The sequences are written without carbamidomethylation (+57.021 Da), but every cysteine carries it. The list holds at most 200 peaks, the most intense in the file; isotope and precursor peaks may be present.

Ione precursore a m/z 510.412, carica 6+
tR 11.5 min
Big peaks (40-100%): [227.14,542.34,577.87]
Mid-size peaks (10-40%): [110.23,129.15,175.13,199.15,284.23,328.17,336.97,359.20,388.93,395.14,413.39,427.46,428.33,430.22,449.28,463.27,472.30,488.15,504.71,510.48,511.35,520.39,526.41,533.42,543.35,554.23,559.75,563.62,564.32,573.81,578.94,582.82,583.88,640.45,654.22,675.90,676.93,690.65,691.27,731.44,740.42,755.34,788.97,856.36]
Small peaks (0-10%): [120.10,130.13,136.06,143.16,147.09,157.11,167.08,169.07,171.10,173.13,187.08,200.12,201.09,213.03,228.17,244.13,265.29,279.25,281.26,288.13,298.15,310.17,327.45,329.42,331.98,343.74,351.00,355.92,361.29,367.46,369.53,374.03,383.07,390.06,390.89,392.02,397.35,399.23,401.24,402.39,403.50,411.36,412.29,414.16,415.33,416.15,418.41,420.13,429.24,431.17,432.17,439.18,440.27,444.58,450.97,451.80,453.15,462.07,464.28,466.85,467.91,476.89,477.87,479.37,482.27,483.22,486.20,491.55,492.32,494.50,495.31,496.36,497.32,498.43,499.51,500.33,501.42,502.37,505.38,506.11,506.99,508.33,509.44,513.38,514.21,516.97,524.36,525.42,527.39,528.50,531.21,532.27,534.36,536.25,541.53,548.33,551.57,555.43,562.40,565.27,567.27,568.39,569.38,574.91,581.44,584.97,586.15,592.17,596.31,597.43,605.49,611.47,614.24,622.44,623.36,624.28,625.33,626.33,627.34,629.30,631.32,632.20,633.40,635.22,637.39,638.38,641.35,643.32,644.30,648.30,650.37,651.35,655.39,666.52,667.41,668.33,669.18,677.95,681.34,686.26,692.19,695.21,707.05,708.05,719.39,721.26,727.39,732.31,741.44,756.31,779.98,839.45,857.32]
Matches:
* RRDEEPAATGAPETPEADGGGHTTSHAALR (0.99)
Explained intensity: 27%; Bond coverage: 15 of 29; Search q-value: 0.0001; From protein: QKR58E-1 (qkr58E-1, O44435); Precursor neutral mass: 3056.428 Da
Fragment assignments:
- Imm-H, 110.23
- a1, 129.15
- y1, 175.13
- b5^2, 343.74
- y3, 359.20
- y4, 430.22
- y4+i, 431.17
- b8^2, 463.27
- y16^3, 526.41
- b10^2, 542.34
- b11^2, 577.87
- y12^2, 582.82
- y6, 654.22
- y14^2, 675.90
- b13^2, 691.27
- y15^2, 740.42
- y7, 755.34
- y7+i, 756.31
- y16^2, 788.97
- y8, 856.36
- y8+i, 857.32

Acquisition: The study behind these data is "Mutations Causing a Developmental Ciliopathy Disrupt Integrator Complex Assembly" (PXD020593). The study covers Drosophila melanogaster and Homo sapiens. Conditions of this sample: strain: S2. Digested with trypsin. Instrument for these spectra: Orbitrap Fusion. Fragments were measured at unit resolution, so match them within 0.5 m/z.